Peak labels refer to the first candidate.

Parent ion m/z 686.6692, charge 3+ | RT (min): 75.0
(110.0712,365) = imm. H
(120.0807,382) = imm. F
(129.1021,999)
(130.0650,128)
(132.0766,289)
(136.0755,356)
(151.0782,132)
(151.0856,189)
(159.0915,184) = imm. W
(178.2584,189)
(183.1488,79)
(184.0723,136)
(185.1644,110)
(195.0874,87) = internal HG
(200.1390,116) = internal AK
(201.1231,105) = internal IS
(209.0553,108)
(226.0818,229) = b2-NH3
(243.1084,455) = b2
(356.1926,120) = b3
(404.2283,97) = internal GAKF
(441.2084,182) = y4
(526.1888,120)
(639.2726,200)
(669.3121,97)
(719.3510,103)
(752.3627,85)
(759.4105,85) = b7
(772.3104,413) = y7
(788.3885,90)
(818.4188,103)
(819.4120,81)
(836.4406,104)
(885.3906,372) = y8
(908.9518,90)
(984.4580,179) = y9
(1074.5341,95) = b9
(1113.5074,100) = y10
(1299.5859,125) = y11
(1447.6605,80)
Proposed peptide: NQIGAKFWEVISDEHGID - 0.90
Modifications: none
Molecular formula: C92H136N24O30
Calculated monoisotopic mass: 2056.9854 Da
Precursor mass error: +0.2 ppm
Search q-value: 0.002
Neutral mass: 2056.986 Da

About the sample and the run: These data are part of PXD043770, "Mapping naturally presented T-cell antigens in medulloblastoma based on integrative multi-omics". The sample was obtained from Homo sapiens. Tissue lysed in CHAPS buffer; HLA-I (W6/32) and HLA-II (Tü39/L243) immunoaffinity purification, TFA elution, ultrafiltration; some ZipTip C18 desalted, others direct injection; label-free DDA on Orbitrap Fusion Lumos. Recorded for this sample: material: brain tumor tissue; clinical group: medulloblastoma; extract: HLA class II immunoprecipitation (Tü39 and L243). No protease step here; the peptides were measured undigested. Tandem mass spectra were obtained on Orbitrap Fusion Lumos by means of HCD fragmentation.